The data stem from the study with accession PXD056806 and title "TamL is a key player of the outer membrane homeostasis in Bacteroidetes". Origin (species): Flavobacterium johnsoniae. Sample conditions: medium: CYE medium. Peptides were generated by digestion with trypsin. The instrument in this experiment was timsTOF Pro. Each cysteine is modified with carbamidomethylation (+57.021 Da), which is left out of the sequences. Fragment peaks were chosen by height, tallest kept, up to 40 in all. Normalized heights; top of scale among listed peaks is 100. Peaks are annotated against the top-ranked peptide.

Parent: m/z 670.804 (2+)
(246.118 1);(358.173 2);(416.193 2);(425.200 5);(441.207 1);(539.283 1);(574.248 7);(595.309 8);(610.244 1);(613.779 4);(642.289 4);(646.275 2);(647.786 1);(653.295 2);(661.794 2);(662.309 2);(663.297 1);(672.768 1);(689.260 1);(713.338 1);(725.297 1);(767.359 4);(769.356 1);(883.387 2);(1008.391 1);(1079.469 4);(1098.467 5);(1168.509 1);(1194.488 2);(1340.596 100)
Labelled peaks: 425.200 is y3 +YDK, 595.309 is y5 +GI, 767.359 is y7 +GD, 1098.467 is y10 +DTD, 613.779 is y11++ +K, 642.289 is y12++ +G, 358.173 is b4, 574.248 is b6 +TD, 1079.469 is b11, 1194.488 is b12 +D, 441.207 is b5-H2O, 661.794 is prec-H2O++, 1340.596 is prec
Candidate peptides:
* GGKDTDGDGIYDK (confidence 99%)
Theoretical neutral mass: 1339.5892 Da | Bond coverage: 9 of 12 | Measured neutral mass: 1339.593 Da | Order not shown by the fragments: T5-D6, G7-D8, G9-I10